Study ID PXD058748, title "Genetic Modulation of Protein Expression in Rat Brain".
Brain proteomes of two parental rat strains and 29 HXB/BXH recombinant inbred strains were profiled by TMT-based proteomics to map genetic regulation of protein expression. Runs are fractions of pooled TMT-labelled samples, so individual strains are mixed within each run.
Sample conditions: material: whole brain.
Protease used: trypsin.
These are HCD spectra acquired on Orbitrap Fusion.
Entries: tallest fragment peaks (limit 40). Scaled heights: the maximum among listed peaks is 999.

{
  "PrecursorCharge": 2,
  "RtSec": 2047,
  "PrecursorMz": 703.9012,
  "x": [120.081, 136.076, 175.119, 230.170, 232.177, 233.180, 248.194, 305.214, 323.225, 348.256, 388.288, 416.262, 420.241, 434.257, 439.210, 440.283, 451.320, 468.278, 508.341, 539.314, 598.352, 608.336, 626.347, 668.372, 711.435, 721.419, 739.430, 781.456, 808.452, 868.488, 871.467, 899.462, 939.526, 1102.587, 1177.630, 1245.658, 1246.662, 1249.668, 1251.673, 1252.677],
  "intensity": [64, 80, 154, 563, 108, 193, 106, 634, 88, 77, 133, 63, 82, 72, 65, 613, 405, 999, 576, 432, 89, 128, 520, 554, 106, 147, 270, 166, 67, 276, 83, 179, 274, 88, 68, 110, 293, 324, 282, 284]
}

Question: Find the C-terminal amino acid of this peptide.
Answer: Lysine (K)

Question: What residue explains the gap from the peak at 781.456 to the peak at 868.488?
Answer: Observed difference: 87.032. Matching residue: serine (S). Residue mass: 87.032.

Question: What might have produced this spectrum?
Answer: [TMTpro]-YASLC[Carbamidomethyl]GK[TMTpro]
Assignment confidence: secure

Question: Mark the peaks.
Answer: 136.076 is imm. Y, 305.214 is whole tag, 440.283 is a1, 451.320 is y1, 468.278 is b1, 508.341 is y2, 539.314 is b2, 598.352 is a3, 608.336 is b3-18, 626.347 is b3, 668.372 is y3, 711.435 is a4, 721.419 is b4-18, 739.430 is b4, 781.456 is y4, 868.488 is y5, 871.467 is a5, 899.462 is b5, 939.526 is y6

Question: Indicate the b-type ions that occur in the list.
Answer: b1, b2, b3, b4 and b5.

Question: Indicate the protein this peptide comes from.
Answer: Serine/threonine-protein kinase mTOR (Mtor, P42346), residues 1656 to 1662.

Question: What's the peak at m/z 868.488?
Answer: The ion y5 gives the peak at m/z 868.488; it corresponds to the last 5 residues (SLCGK), charge 1+.